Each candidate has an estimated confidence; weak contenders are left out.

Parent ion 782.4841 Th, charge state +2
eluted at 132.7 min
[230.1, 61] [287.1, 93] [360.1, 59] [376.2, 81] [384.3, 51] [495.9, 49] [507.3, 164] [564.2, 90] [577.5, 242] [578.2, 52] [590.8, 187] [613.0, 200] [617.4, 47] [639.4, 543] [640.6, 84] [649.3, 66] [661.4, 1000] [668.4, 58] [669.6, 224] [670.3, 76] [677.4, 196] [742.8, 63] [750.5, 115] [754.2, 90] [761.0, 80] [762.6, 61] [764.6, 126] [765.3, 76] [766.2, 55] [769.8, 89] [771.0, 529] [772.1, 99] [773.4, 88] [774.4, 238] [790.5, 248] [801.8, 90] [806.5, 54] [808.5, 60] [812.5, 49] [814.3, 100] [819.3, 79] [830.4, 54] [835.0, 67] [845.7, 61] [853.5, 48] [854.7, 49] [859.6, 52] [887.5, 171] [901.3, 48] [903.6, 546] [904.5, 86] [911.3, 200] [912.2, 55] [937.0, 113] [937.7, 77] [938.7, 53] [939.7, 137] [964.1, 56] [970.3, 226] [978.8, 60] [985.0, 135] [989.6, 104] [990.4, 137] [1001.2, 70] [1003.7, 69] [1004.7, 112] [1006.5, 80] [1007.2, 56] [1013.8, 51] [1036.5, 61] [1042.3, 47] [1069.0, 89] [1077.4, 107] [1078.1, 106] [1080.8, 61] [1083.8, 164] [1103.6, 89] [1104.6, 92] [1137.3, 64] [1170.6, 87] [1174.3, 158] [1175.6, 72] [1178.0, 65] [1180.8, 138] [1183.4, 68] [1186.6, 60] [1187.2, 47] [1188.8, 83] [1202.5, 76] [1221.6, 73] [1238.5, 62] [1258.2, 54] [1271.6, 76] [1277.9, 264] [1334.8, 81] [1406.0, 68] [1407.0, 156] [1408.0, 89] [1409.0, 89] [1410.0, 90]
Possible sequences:
1) (tmt)-GPPPVILPGMK(tmt) (secure)
PTMs: a TMT 6/10/11-plex tag on the N-terminus and a TMT 6/10/11-plex tag on K11 | Calculated mass: 1562.9624 Da | Matched intensity: 37% | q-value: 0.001 | Precursor neutral mass: 1562.954 Da | Termini: one end was not made by the enzyme
Annotation: 287.1 b1 | 376.2 y1 | 384.3 b2 | 507.3 y2 | 578.2 b4 | 590.8 y9(2+) | 639.4 y10(2+) | 661.4 y4 | 677.4 b5 | 774.4 y5 | 790.5 b6 | 887.5 y6 | 903.6 b7 | 904.5 b7 13C | 1083.8 y8 | 1170.6 b10-18 | 1180.8 y9 | 1188.8 b10 | 1277.9 y10

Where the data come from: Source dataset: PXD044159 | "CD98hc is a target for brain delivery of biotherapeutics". The biological material was derived from Homo sapiens. The protease used was trypsin. Tandem mass spectra were obtained on Orbitrap Fusion by means of CID fragmentation. Low-resolution MS/MS; allow 0.5 m/z on fragment masses.